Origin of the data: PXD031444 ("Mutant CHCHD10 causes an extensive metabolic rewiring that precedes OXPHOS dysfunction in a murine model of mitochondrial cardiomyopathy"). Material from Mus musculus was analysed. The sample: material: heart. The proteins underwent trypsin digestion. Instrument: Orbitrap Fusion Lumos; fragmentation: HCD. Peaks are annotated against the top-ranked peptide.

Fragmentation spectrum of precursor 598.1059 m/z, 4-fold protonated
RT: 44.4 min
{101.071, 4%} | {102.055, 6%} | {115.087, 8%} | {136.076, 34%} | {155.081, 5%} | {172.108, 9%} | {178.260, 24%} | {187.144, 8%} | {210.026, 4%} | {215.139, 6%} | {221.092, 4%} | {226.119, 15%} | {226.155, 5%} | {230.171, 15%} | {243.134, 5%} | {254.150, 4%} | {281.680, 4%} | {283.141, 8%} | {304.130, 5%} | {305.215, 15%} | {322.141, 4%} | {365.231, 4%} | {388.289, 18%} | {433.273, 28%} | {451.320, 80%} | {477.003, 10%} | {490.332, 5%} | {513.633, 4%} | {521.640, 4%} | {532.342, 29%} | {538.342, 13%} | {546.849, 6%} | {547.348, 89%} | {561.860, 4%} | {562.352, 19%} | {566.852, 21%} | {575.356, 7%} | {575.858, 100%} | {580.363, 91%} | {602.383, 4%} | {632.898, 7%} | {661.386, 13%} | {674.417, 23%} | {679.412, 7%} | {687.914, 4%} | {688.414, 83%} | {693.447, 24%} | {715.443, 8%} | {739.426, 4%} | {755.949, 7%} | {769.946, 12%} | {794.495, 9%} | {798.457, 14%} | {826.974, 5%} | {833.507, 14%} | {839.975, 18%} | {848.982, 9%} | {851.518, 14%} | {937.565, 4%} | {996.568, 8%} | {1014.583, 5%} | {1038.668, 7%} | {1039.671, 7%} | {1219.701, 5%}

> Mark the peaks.
y_1 451.320, y_2 580.363, y_3 693.447, y_4 794.495, y_5 851.518, y_6 1014.583, b_2 433.273, b_3 532.342, b_4 661.386, b_5++ 547.348, b_6++ 575.858, b_8++ 688.414, b_9++ 769.946, b_10++ 798.457, b_11++ 848.982, y_2-H2O 562.352, y_2-H2O++ 281.680, y_5-H2O 833.507, y_6-H2O 996.568, b_5-H2O++ 538.342, b_6-H2O++ 566.852, b_8-H2O++ 679.412, b_11-H2O++ 839.975, GP internal 155.081, TL-CO internal 187.144, TL internal 215.139, YG internal 221.092, PQ internal 226.119, LE internal 243.134, GPQ internal 283.141, YGT-H2O internal 304.130, YGT internal 322.141, K(+304.21)G internal 490.332, K(+304.21)GPQ internal 715.443, imm Q 101.071, imm E 102.055, imm Y 136.076, cleaved tag 305.215

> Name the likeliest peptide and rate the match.
(+304.21)-GAVEK(+304.21)GPQYGTLEK(+304.21), very strong, 99%

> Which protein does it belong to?
Protein kinase C and casein kinase II substrate protein 3 (Pacsin3, Q99JB8), residues 66 to 79.